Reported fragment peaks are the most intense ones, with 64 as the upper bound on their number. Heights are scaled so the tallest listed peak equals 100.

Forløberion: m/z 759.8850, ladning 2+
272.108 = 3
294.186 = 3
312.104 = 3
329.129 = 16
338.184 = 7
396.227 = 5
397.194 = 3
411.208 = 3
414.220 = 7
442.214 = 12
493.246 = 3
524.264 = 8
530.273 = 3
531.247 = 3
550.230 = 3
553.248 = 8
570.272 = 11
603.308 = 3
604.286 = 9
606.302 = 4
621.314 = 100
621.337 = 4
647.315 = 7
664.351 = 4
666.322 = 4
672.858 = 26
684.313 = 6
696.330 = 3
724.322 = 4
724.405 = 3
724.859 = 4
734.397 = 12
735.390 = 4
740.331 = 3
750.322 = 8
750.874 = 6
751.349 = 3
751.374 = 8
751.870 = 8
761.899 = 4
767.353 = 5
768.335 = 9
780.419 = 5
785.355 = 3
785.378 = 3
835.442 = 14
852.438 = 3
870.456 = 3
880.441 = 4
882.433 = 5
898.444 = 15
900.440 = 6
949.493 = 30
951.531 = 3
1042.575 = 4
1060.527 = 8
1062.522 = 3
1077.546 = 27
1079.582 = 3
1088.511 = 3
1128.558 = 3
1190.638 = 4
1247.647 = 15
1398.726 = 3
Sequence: C(+71.04)PGLQNTIPWYR - 0.99
Modifications: propionamide on C1 | Molecular formula: C69H103N19O18S | Theoretical neutral mass: 1517.7449 Da | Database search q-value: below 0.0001 | Protein match: IgGFc-binding protein (FCGBP, Q9Y6R7) | Protein positions: 5265-5276
Assignments: 338.184 is y2+, 524.264 is y3+, 621.314 is y4+, 734.397 is y5+, 835.442 is y6+, 949.493 is y7+, 1077.546 is y8+, 1190.638 is y9+, 1247.647 is y10+, 672.858 is y11++, 272.108 is b2+, 329.129 is b3+, 442.214 is b4+, 570.272 is b5+, 684.313 is b6+, 785.355 is b7+, 898.444 is b8+, 603.308 is y4-H2O+, 604.286 is y4-NH3+, 1060.527 is y8-NH3+, 530.273 is y8-H2O++, 664.351 is y11-NH3++, 553.248 is b5-NH3+, 767.353 is b7-H2O+, 768.335 is b7-NH3+, 880.441 is b8-H2O+, 414.220 is a4+, 870.456 is a8+, 750.874 is p-H2O++, 751.374 is p-NH3++, 396.227 is internal PGLQ, 751.870 is p-NH3++ isotope

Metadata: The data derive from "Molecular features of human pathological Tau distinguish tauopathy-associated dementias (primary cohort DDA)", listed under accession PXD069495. Organism: Homo sapiens. Sample details: material: cerebral cortex; clinical group: Alzheimer disease; extract: sarkosyl-insoluble fraction. enzyme=trypsin. Mass spectrometer: timsTOF Pro.